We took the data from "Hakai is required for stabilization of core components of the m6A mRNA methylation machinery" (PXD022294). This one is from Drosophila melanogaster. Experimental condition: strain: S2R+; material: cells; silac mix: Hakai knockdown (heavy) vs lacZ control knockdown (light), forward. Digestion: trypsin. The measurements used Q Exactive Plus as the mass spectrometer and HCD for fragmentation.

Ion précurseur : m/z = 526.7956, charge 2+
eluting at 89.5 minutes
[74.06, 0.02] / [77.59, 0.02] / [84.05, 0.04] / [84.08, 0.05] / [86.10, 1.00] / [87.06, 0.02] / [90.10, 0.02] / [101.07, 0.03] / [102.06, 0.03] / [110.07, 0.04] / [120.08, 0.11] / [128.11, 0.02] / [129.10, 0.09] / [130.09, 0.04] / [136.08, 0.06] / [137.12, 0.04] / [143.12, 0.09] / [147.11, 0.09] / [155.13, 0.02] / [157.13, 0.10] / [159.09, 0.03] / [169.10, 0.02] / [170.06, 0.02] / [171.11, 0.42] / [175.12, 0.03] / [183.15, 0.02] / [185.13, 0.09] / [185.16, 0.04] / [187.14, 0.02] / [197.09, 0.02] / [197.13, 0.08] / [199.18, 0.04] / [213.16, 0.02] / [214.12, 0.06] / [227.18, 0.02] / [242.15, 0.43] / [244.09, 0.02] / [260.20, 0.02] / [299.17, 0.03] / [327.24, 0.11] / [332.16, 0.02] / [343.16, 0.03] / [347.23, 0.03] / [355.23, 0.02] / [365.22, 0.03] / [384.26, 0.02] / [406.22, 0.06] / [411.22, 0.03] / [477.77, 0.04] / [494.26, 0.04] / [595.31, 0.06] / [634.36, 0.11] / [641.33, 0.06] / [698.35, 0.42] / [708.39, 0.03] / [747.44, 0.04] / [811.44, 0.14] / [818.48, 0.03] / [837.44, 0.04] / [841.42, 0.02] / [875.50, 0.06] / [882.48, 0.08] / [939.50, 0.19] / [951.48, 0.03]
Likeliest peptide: LGALGFM(+15.99)SLK
Est. probability: 99%
Close rivals: nothing close
Calculated monoisotopic mass: 1051.5736 Da
Bond coverage: 9 of 9
Taxon: Drosophila melanogaster
Order taken from the database: none
What each peak is: 84.08 [immonium K-NH3] | 86.10 [immonium L/I] | 120.08 [immonium F] | 129.10 [y1-H2O] | 130.09 [y1-NH3] | 143.12 [a2] | 147.11 [y1] | 157.13 [internal AL-CO] | 171.11 [b2] | 185.13 [internal AL] | 242.15 [b3] | 260.20 [y2] | 299.17 [internal GALG] | 327.24 [a4] | 347.23 [y3] | 355.23 [b4] | 406.22 [y7^2+] | 494.26 [y4] | 634.36 [y6-CH4SO] | 641.33 [y5] | 698.35 [y6] | 747.44 [y7-CH4SO] | 811.44 [y7] | 818.48 [y8-CH4SO] | 875.50 [y9-CH4SO] | 882.48 [y8] | 939.50 [y9]